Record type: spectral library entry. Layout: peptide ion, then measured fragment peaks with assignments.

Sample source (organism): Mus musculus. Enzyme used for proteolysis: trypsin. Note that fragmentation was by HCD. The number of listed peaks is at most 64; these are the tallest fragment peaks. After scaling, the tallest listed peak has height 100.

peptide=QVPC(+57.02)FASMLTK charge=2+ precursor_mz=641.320
mz:101.071 int:4 = a1
mz:110.072 int:5
mz:115.087 int:6
mz:120.081 int:16 = immonium F
mz:123.117 int:6
mz:128.107 int:3
mz:129.066 int:4
mz:129.102 int:12 = y1-H2O
mz:130.086 int:6 = y1-NH3
mz:136.076 int:15
mz:138.091 int:5
mz:147.113 int:13 = y1
mz:155.118 int:9
mz:157.133 int:3
mz:159.091 int:4
mz:173.128 int:4
mz:175.119 int:9
mz:182.129 int:30
mz:183.113 int:52
mz:185.165 int:4
mz:197.129 int:4 = VP internal
mz:200.139 int:100 = a2
mz:201.123 int:4
mz:202.107 int:7
mz:210.123 int:18 = b2-H2O
mz:211.108 int:6 = b2-NH3
mz:213.160 int:6
mz:216.017 int:9
mz:228.134 int:24 = b2
mz:230.096 int:13 = PC(+57.02)-CO internal
mz:233.165 int:7
mz:244.165 int:3
mz:248.161 int:10 = y2
mz:249.160 int:4
mz:258.090 int:24 = PC(+57.02) internal
mz:261.159 int:5
mz:272.171 int:3
mz:277.117 int:5
mz:277.154 int:5
mz:299.138 int:3
mz:302.815 int:4
mz:314.148 int:4
mz:361.243 int:3 = y3
mz:405.161 int:7 = PC(+57.02)F internal
mz:476.196 int:8 = PC(+57.02)FA internal
mz:479.233 int:4 = y8 2+
mz:492.286 int:5 = y4
mz:527.293 int:4
mz:527.756 int:58 = y9 2+
mz:563.225 int:5 = PC(+57.02)FAS internal
mz:579.316 int:9 = y5
mz:613.367 int:57
mz:618.269 int:3
mz:632.317 int:6 = parent-H2O 2+
mz:650.353 int:10 = y6
mz:676.255 int:7
mz:694.262 int:7
mz:779.360 int:4
mz:797.423 int:21 = y7
mz:807.352 int:6
mz:855.428 int:3
mz:957.452 int:14 = y8
mz:1036.494 int:4 = y9-H2O
mz:1054.504 int:51 = y9
Certainty: 99%

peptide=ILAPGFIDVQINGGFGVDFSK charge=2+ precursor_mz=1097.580
mz:155.081 int:41 = PG internal
mz:159.091 int:41
mz:169.133 int:30
mz:175.119 int:70
mz:183.149 int:25
mz:197.128 int:34
mz:199.180 int:64 = a2
mz:201.123 int:39
mz:211.144 int:27
mz:215.139 int:26
mz:226.118 int:30 = APG internal
mz:227.175 int:73 = b2
mz:234.144 int:26 = y2
mz:244.165 int:70
mz:293.112 int:31
mz:302.150 int:80 = PGF internal
mz:381.215 int:48 = y3
mz:387.240 int:50
mz:415.232 int:43 = PGFI internal
mz:438.222 int:29
mz:443.258 int:41
mz:484.252 int:32
mz:496.238 int:51 = y4
mz:512.250 int:31
mz:530.260 int:86 = PGFID internal
mz:629.323 int:26
mz:652.325 int:41 = y6
mz:690.367 int:29
mz:757.384 int:40
mz:799.391 int:37 = y7
mz:856.416 int:28 = y8
mz:913.441 int:68 = y9
mz:914.456 int:29
mz:932.476 int:33
mz:940.463 int:35 = y18-NH3 2+
mz:948.983 int:88 = y18 2+
mz:949.967 int:56
mz:984.484 int:41 = y19 2+
mz:1027.487 int:93 = y10
mz:1061.533 int:35
mz:1079.515 int:36
mz:1084.510 int:32
mz:1089.517 int:34
mz:1140.570 int:80 = y11
mz:1141.550 int:40
mz:1160.592 int:33
mz:1176.568 int:28
mz:1227.602 int:26
mz:1234.601 int:39
mz:1251.600 int:61 = y12-NH3
mz:1252.588 int:41
mz:1268.628 int:76 = y12
mz:1280.625 int:27
mz:1289.644 int:30
mz:1367.688 int:51 = y13
mz:1452.704 int:32
mz:1455.721 int:31
mz:1465.694 int:26 = y14-NH3
mz:1482.723 int:100 = y14
mz:1517.728 int:29
mz:1595.798 int:44 = y15
mz:1596.777 int:35
mz:1896.904 int:28
mz:1897.913 int:43
Certainty: 99%